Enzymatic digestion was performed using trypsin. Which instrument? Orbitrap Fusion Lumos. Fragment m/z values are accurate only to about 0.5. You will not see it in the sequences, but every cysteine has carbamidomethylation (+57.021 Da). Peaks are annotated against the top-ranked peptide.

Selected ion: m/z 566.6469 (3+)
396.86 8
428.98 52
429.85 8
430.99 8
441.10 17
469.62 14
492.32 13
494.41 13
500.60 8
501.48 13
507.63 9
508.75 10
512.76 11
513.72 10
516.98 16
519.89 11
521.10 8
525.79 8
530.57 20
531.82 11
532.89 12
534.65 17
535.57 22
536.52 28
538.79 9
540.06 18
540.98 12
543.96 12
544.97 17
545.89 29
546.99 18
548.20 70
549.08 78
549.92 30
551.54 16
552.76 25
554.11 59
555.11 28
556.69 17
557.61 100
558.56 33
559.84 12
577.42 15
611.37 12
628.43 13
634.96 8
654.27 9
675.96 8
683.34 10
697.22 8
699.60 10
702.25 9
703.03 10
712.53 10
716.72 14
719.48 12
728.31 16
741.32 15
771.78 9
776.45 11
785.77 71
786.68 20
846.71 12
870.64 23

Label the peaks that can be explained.
492.32 y9 2+
549.08 y10 2+
628.43 y6
699.60 y13 2+ or y7
776.45 b15 2+ or y15-H2O 2+
785.77 y15 2+

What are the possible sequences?
KDGTVTIHFAPAIAEK
Conf.: probable

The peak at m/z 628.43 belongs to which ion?
m/z 628.43 is y6: the last 6 residues (PAIAEK), charge 1+.

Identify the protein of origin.
Bet v I/Major latex protein domain-containing protein (SELMODRAFT_415117, D8RV30), residues 43 to 58; it is shared, with other genes numbering 1.

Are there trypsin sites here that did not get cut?
1; cleavage was missed after K1.